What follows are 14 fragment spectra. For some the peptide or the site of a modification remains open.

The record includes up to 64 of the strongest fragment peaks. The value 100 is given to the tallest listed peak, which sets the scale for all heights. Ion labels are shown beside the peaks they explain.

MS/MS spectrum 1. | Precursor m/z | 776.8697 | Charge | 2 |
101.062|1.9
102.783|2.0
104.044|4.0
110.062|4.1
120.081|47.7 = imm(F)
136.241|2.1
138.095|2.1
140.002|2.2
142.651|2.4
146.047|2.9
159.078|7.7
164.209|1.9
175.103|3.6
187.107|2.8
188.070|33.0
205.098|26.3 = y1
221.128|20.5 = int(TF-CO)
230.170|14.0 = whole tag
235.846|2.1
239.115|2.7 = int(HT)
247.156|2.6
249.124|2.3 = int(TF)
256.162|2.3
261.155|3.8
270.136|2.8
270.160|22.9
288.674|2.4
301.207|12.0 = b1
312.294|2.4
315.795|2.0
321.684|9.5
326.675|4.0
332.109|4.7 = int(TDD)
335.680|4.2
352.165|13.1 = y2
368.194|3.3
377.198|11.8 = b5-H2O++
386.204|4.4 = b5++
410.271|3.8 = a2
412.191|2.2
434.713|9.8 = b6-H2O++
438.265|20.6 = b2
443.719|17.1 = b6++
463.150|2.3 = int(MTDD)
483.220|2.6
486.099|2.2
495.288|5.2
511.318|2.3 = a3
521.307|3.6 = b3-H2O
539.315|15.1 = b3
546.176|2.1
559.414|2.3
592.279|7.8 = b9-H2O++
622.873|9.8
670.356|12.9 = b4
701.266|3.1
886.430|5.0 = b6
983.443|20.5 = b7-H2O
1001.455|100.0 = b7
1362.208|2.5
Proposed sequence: (tmt)-AHTMTDDVTFW
Confidence: near certain
Formula: C67[13C]4H102N15[15N]O21S; Matched intensity: 69%; Backbone bonds with an ion: 9 of 10

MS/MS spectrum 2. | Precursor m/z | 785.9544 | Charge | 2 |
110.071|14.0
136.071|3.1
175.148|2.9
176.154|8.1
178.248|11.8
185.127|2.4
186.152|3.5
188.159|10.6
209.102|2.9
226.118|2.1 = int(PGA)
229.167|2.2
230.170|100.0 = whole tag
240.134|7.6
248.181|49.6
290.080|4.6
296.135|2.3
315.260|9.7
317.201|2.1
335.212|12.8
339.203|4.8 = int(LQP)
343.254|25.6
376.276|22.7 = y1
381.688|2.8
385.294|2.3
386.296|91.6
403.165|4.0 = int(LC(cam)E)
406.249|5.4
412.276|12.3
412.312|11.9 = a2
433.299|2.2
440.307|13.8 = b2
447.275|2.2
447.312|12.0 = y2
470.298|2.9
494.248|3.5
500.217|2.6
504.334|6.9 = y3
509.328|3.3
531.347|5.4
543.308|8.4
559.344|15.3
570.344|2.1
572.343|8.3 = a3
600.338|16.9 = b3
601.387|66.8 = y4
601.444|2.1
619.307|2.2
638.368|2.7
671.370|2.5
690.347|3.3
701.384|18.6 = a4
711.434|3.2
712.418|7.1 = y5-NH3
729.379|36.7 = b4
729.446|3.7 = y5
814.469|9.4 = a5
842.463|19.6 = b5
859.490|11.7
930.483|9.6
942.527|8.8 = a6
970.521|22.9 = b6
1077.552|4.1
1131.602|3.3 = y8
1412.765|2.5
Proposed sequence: (tmt)-PLC(cam)ELQPGAK(tmt)
Confidence: near certain
Formula: C64[13C]8H121N15[15N]2O19S; Matched intensity: 51%; Backbone bonds with an ion: 8 of 9

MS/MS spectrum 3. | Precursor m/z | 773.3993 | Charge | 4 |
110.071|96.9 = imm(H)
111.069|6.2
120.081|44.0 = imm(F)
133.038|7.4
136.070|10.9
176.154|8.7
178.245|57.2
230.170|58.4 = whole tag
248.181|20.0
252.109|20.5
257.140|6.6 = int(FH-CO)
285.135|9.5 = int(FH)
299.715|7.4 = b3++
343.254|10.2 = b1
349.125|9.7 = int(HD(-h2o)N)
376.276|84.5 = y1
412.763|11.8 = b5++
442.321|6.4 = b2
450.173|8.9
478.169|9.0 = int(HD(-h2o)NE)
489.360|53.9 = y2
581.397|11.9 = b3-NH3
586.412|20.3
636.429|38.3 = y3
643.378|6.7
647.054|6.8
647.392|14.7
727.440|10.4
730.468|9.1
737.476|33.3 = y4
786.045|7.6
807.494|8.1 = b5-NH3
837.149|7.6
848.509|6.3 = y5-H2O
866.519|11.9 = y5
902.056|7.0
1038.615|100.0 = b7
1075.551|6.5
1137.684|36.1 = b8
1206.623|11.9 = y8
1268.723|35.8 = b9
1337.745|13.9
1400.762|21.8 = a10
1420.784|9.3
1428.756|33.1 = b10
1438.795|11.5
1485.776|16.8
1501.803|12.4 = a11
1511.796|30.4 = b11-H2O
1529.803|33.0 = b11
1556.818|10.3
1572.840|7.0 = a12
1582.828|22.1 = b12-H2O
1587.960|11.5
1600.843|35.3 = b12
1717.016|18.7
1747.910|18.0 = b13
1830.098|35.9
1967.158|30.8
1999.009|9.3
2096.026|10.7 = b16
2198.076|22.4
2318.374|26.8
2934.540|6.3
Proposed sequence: (tmt)-LVRPEVDVMC(cam)TAFHD(-h2o)NEETFLK(tmt)
Confidence: likely
Also possible: (tmt)-LVRPEVDVMC(cam)TAFHDNE(-h2o)ETFLK(tmt) (long shot)

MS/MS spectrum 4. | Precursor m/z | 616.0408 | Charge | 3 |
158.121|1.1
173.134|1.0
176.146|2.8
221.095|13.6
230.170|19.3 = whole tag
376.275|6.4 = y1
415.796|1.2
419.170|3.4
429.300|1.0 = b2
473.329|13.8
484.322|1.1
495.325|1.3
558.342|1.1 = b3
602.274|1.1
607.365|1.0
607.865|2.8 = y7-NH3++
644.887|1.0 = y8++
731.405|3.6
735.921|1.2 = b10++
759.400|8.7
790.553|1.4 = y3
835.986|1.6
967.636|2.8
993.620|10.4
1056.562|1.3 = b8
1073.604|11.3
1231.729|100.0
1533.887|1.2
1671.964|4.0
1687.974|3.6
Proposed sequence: K(tmt)AEGAQNQGK(tmt)K(tmt)
Confidence: toss-up
Also possible: (tmt)-KAEGAQNQGK(tmt)K(tmt) (long shot)

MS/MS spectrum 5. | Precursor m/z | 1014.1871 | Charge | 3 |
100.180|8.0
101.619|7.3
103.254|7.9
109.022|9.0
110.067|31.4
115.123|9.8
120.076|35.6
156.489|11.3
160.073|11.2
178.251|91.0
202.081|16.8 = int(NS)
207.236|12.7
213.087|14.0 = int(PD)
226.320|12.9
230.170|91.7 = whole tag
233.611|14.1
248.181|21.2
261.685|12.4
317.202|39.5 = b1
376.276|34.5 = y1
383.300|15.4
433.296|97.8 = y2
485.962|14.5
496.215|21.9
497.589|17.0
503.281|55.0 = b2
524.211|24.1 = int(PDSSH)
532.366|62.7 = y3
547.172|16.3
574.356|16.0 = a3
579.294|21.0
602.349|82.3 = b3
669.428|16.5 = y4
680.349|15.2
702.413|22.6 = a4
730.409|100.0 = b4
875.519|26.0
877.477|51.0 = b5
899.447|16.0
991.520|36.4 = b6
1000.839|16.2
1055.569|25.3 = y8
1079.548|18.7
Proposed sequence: (tmt)-SWVQFNSNSQLMYGLPDSSHVGK(tmt) at M+1
Confidence: near certain
Formula: C130[13C]8H209N33[15N]2O40S; Matched intensity: 61%; Backbone bonds with an ion: 11 of 22

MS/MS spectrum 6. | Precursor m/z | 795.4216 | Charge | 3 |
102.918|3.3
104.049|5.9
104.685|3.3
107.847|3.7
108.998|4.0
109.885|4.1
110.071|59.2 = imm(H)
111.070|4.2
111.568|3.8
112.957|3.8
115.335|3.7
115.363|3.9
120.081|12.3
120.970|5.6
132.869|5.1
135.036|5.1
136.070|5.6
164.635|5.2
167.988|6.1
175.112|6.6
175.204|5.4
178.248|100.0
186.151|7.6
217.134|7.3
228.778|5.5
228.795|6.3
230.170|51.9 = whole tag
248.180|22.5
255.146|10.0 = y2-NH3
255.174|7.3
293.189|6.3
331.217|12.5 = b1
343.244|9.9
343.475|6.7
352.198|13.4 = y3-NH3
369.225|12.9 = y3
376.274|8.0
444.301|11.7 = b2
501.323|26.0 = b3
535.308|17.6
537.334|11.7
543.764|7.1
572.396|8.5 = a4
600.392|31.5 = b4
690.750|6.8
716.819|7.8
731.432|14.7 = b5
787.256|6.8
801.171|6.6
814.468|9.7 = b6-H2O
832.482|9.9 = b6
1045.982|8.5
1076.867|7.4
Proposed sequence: (tmt)-TIGVMTMVHGDNM(ox)GLVLPPR at M+1
Confidence: toss-up
Also possible: (tmt)-TIGVMTM(ox)VHGDNMGLVLPPR at M+1 (long shot)

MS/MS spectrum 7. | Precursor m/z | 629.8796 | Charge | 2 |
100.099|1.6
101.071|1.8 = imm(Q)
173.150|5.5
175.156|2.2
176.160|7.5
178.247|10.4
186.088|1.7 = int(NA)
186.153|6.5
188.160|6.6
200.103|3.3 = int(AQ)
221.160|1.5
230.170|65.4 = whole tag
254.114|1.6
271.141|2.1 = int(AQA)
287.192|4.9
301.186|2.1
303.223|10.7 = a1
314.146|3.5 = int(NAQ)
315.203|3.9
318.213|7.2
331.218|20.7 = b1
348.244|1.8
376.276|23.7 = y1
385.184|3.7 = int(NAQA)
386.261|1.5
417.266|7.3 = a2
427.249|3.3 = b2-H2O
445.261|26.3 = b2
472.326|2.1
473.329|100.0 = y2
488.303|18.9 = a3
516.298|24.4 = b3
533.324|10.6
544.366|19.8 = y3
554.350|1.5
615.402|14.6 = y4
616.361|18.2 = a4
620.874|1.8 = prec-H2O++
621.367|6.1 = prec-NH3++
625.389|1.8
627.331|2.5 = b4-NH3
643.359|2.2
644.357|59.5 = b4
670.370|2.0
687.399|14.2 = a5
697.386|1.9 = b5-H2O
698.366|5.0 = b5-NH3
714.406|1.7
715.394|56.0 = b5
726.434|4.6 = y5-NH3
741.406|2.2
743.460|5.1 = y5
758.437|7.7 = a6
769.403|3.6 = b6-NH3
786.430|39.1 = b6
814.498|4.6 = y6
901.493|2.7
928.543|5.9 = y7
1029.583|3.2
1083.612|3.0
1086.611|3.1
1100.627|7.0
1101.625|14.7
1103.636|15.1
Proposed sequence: (tmt)-TNAQAAPK(tmt)
Confidence: near certain
Formula: C49[13C]8H97N13[15N]2O16; Matched intensity: 81%; Backbone bonds with an ion: 7 of 7

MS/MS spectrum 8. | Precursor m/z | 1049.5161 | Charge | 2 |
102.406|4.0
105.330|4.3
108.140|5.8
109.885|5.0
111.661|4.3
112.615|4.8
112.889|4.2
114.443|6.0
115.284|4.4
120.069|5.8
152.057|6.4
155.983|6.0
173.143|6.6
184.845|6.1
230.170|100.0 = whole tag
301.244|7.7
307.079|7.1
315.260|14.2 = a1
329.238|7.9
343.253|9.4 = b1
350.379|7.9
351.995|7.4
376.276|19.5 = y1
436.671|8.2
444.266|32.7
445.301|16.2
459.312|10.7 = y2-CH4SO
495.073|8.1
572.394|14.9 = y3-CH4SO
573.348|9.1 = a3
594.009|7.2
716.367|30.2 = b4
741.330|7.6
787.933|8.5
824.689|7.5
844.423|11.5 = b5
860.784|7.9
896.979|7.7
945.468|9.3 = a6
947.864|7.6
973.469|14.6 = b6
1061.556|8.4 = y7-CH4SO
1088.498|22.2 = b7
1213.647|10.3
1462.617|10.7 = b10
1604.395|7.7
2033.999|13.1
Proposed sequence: (tmt)-LEEDQEDMNELM(ox)K(tmt)
Confidence: very likely
Also possible: (tmt)-LEEDQEDM(ox)NELMK(tmt) (long shot)
Formula: C81[13C]8H146N18[15N]2O33S2; Matched intensity: 52%; Backbone bonds with an ion: 7 of 12

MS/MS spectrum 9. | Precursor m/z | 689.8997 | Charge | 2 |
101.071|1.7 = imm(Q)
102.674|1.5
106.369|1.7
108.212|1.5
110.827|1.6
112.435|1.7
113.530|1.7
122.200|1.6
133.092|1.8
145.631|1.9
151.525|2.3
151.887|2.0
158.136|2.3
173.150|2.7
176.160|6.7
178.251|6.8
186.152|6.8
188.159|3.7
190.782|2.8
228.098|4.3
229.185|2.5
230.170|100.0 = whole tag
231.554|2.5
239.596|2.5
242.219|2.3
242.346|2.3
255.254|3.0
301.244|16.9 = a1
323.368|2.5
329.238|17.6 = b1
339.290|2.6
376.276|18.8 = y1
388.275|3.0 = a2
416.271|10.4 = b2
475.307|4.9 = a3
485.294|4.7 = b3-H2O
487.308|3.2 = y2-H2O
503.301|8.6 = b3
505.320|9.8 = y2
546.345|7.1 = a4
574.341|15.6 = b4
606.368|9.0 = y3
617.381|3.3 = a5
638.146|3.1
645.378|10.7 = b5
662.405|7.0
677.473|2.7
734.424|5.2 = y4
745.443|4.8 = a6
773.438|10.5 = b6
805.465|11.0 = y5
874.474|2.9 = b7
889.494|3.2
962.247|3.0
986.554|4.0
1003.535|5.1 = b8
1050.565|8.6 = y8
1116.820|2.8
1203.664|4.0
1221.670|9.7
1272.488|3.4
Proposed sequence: (tmt)-VSSAAQTEK(tmt)
Confidence: near certain
Formula: C53[13C]8H105N13[15N]2O20; Matched intensity: 71%; Backbone bonds with an ion: 8 of 8

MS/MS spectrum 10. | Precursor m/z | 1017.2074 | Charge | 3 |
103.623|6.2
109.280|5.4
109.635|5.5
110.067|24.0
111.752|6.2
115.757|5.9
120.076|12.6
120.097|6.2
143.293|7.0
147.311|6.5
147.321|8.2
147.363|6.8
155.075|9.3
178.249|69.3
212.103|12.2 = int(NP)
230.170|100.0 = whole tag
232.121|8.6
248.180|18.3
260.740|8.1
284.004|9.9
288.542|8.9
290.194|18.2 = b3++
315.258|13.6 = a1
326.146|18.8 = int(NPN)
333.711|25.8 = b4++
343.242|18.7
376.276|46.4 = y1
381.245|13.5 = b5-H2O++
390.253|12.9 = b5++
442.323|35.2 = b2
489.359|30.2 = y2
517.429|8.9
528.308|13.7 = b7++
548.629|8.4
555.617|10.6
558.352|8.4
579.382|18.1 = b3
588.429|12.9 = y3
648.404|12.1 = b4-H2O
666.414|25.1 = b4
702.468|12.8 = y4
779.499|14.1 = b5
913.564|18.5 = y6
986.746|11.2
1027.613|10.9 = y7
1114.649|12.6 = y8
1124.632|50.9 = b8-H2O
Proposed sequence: (tmt)-LVHSLFESIM(ox)STQESSNPNNVLK(tmt) at M+1
Confidence: near certain
Formula: C127[13C]8H220N32[15N]2O43S; Matched intensity: 64%; Backbone bonds with an ion: 12 of 22

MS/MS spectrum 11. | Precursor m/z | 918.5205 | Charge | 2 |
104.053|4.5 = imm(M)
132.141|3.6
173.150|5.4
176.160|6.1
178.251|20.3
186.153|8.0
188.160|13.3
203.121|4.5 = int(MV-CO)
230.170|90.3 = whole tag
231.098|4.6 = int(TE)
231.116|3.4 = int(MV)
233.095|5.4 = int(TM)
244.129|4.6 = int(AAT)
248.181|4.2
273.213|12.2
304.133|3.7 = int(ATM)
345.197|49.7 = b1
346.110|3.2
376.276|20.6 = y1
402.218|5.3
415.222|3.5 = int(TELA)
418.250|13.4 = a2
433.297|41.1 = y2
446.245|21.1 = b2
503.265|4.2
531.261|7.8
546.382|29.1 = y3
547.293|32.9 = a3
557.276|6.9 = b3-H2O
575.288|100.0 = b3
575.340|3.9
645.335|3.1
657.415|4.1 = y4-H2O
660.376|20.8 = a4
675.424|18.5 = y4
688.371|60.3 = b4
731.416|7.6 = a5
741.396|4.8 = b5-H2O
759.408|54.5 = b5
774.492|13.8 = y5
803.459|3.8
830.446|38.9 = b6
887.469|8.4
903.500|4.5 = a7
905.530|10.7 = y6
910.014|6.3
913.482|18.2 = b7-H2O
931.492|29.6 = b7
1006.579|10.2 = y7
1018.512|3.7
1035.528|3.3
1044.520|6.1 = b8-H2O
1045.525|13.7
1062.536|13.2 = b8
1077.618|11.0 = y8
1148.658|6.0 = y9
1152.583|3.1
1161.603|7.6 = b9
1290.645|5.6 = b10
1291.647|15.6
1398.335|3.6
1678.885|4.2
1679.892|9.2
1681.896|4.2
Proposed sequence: (tmt)-DTELAATMVELGK(tmt)
Confidence: very likely
Formula: C74[13C]8H140N16[15N]2O26S; Matched intensity: 81%; Backbone bonds with an ion: 12 of 12

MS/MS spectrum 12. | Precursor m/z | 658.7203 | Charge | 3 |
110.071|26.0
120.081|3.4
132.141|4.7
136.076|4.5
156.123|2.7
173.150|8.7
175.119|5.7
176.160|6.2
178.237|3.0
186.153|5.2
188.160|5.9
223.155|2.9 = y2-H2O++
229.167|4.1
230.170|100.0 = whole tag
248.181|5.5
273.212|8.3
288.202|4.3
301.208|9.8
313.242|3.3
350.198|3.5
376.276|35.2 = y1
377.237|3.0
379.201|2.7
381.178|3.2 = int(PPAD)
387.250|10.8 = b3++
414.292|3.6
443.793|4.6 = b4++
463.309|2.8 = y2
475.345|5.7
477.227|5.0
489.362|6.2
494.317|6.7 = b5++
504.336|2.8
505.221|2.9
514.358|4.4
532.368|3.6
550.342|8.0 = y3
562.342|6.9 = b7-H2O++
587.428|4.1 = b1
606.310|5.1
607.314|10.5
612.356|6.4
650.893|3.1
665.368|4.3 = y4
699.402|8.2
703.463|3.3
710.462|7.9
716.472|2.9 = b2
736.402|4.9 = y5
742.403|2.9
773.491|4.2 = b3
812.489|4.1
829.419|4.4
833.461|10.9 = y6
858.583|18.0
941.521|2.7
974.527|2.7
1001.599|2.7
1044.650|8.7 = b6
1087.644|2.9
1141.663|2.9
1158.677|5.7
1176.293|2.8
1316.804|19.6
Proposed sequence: (tmt)-K(tmt)EGITGPPADSSK(tmt)
Confidence: near certain
Formula: C78[13C]12H151N18[15N]3O27; Matched intensity: 45%; Backbone bonds with an ion: 12 of 12

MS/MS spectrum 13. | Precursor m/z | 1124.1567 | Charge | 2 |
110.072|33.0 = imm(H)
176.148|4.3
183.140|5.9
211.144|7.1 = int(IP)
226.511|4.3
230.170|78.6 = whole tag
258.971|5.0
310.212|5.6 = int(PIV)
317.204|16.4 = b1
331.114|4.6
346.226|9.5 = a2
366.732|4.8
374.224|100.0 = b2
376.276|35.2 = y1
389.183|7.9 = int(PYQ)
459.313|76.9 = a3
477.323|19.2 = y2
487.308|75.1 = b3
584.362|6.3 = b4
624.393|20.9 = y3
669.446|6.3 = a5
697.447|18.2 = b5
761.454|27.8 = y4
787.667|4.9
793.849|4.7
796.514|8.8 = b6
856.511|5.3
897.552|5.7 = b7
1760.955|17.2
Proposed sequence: (tmt)-SGIPIVTSPYQIHFTK(tmt) at M+1
Confidence: near certain
Formula: C100[13C]8H170N22[15N]2O27; Matched intensity: 90%; Backbone bonds with an ion: 11 of 15

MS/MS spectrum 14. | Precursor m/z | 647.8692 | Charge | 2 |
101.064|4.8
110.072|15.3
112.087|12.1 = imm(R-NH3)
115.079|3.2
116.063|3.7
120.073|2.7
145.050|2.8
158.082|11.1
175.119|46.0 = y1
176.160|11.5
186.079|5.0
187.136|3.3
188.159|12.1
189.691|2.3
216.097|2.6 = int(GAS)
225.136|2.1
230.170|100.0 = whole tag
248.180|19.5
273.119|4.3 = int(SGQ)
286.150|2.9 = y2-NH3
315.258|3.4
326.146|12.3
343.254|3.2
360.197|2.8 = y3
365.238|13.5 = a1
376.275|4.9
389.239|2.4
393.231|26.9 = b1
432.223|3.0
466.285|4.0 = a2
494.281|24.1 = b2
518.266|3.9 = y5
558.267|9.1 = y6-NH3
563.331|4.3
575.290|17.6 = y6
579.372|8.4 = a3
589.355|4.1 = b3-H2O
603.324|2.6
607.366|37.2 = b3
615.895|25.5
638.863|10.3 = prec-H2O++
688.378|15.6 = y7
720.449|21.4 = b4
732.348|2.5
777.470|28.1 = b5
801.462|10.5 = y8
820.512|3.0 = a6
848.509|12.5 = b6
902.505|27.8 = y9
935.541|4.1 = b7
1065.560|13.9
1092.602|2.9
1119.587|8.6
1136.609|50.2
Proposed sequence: (tmt)-YTLIGASGQR
Confidence: near certain
Formula: C54[13C]4H96N15[15N]O17; Matched intensity: 65%; Backbone bonds with an ion: 8 of 9

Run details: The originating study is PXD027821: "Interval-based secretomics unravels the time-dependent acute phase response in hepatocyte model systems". Origin (species): Homo sapiens. The peptides come from proteins digested with trypsin. Instrument for these spectra: Q Exactive.